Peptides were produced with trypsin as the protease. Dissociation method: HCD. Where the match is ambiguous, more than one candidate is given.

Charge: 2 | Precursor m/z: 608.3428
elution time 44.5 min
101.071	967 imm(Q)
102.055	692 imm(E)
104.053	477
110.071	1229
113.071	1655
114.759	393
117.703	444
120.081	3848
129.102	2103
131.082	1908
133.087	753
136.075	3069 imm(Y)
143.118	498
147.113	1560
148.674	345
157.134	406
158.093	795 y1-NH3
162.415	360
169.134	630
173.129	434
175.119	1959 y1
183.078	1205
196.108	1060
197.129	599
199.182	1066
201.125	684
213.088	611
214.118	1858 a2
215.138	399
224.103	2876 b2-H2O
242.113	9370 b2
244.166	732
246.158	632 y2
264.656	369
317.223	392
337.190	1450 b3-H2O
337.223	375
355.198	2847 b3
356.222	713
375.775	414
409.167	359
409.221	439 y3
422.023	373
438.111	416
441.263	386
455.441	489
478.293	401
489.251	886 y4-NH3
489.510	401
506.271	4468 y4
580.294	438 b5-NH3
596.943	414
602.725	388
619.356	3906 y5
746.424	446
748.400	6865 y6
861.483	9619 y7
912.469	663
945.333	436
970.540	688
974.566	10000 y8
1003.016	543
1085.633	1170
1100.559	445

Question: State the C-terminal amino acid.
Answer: Arginine [R].

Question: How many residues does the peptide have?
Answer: It contains 10 residues.

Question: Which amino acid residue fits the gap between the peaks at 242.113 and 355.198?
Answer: With a residue mass of 113.084, leucine or isoleucine (L/I) matches the gap of 113.085.

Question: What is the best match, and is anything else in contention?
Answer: (ac)-AQLLELPYAR (confident, 99%)